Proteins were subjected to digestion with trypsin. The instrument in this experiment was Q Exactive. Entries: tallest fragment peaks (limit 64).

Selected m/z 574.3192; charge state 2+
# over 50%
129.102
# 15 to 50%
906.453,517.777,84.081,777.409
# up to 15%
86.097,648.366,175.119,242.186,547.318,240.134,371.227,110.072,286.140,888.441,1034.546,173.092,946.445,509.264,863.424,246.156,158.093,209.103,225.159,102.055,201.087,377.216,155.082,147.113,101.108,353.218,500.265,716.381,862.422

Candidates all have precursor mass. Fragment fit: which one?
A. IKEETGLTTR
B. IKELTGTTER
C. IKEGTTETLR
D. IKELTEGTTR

IKEETGLTTR, labeled A.

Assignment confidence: high, 99%
Annotated peaks: y1 175.119, y3 377.216, y5 547.318, y6 648.366, y7 777.409, y8 906.453, y9 1034.546, y9^2+ 517.777, b2 242.186, b3 371.227, y1-NH3 158.093, y8-H2O 888.441, y9-NH3^2+ 509.264, b2-NH3 225.159, b3-H2O 353.218, imm. K-NH3 84.081, imm. L/I 86.097, imm. K 101.108, imm. E 102.055